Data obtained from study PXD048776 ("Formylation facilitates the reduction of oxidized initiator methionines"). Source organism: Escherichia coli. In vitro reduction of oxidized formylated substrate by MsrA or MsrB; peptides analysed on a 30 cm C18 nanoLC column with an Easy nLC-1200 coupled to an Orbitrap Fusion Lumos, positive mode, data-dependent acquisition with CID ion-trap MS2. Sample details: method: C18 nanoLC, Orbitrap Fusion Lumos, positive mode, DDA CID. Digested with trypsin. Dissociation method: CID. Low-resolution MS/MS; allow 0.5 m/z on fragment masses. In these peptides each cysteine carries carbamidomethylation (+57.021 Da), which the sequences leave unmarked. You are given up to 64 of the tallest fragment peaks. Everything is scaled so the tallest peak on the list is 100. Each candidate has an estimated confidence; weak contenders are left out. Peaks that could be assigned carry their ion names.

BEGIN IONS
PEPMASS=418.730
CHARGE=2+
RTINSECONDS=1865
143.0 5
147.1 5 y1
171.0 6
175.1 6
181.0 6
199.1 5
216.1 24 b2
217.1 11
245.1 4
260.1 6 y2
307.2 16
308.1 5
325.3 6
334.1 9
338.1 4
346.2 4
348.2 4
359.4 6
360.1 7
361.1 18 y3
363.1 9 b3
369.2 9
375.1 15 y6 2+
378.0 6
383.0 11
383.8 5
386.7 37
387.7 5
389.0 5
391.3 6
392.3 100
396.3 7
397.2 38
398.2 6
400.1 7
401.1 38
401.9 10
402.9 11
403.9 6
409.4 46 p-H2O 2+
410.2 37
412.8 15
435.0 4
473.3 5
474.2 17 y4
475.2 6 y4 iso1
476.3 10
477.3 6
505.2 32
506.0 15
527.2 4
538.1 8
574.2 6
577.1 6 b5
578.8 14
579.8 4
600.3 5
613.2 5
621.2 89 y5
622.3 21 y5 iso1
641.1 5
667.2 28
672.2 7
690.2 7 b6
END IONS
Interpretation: SQM[Oxidation]ITLK
Reliability: 99%
Modified residues: oxidation on M3
Monoisotopic mass: 835.4473 Da
Explained intensity: 30%
Source protein: Magnesium and cobalt efflux protein CorC (corC, P0AE80)
Protein positions: 77-83
Organism: Escherichia coli
Neutral mass: 835.445 Da